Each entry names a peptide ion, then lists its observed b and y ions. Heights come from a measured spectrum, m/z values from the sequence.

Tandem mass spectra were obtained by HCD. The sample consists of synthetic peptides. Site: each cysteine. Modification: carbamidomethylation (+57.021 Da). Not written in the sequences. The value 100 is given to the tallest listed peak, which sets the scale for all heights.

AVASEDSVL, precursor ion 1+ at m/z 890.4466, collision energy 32
> 171.113,100 = b2
> 231.170,10 = y2
> 242.150,77 = b3
> 329.182,48 = b4
> 458.225,22 = b5
> 573.251,39 = b6
> 660.284,58 = b7
> 759.352,8 = b8

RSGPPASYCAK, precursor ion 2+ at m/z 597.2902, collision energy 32
> 147.113,92 = y1
> 218.150,80 = y2
> 244.140,9 = b2
> 301.162,10 = b3
> 327.172,13 = b7++
> 378.181,64 = y3
> 398.215,10 = b4
> 408.704,8 = b8++
> 488.719,8 = b9++
> 541.244,24 = y4
> 566.305,54 = b6
> 628.276,17 = y5
> 653.337,76 = b7
> 796.366,8 = y7
> 816.400,100 = b8
> 893.419,13 = y8
> 950.440,20 = y9
> 976.431,71 = b9
> 1037.472,9 = y10
> 1047.468,75 = b10

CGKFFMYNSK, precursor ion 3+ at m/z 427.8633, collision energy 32
> 147.113,42 = y1
> 218.059,29 = b2
> 234.145,76 = y2
> 346.154,17 = b3
> 348.188,64 = y3
> 493.223,44 = b4
> 511.251,100 = y4
> 561.276,2 = y9++
> 640.291,34 = b5
> 642.292,43 = y5
> 771.332,7 = b6
> 789.360,11 = y6
> 936.428,12 = y7

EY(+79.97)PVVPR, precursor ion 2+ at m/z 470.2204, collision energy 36
> 175.119,25 = y1
> 272.172,71 = y2
> 284.184,28 = y5++
> 371.240,48 = y3
> 373.080,5 = b2
> 470.309,44 = y4
> 567.361,100 = y5
> 810.391,2 = y6

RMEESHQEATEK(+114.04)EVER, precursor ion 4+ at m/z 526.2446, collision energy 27
> 175.119,17 = y1
> 202.119,2 = y3++
> 304.162,30 = y2
> 385.666,11 = b6++
> 387.709,39 = y5++
> 403.230,71 = y3
> 443.523,2 = b11+++
> 449.695,17 = b7++
> 452.230,6 = y6++
> 502.754,3 = y7++
> 514.217,26 = b8++
> 519.581,13 = y12+++
> 524.235,30 = b12+++
> 532.273,100 = y4
> 538.273,4 = y8++
> 546.234,20 = b4
> 549.735,37 = b9++
> 567.250,20 = b13+++
> 600.259,37 = b10++
> 602.794,3 = y9++
> 633.266,9 = b5
> 643.287,3 = b15+++
> 664.780,70 = b11++
> 666.823,5 = y10++
> 770.325,10 = b6
> 774.410,14 = y5
> 785.849,6 = b12++
> 903.453,4 = y6